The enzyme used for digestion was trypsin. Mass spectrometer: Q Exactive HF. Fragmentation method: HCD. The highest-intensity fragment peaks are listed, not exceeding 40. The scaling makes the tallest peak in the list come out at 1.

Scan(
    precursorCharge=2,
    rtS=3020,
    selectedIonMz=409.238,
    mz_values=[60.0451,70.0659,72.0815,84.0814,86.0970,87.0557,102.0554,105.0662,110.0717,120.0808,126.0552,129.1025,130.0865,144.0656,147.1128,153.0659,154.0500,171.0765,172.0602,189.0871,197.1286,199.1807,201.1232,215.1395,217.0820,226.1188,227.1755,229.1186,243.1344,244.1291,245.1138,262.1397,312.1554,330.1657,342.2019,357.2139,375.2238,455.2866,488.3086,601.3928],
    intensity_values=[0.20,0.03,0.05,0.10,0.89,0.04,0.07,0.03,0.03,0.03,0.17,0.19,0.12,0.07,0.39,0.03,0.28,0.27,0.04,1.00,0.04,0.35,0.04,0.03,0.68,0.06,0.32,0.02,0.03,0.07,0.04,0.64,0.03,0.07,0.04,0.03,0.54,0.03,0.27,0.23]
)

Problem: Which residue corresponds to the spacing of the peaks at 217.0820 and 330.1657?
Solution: Peak-to-peak difference 113.0837; matches leucine or isoleucine (L/I), residue mass 113.0841.

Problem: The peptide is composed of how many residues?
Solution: The peptide is 7 residues long.

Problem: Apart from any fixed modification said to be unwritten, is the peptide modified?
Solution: No, none.

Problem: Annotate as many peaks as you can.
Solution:
147.1128: y1
262.1397: y2
375.2238: y3
488.3086: y4
601.3928: y5
217.0820: b2
330.1657: b3
129.1025: y1-H2O
130.0865: y1-NH3
244.1291: y2-H2O
245.1138: y2-NH3
357.2139: y3-H2O
312.1554: b3-H2O
60.0451: a1
189.0871: a2
199.1807: int II-CO
201.1232: int LD-CO
215.1395: int EI-CO
227.1755: int II
229.1186: int LD
243.1344: int EI
342.2019: int ILD
455.2866: int IILD
84.0814: imm(K-NH3)
86.0970: imm(L/I)
102.0554: imm(E)

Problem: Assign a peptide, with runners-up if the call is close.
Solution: SEIILDK
Confidence in the match: confident, 99%

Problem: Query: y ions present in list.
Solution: y1, y2, y3, y4 and y5.

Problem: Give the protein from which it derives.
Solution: Heterogeneous nuclear ribonucleoprotein A1 (hrpa-1, Q22037, Caenorhabditis elegans), residues 143 to 149.

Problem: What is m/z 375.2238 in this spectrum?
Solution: The signal at m/z 375.2238 is annotated y3: the last 3 residues (LDK), charge 1+.

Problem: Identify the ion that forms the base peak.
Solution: The m/z 189.0871 peak is a2, meaning the first 2 residues (SE), charge 1+, minus CO.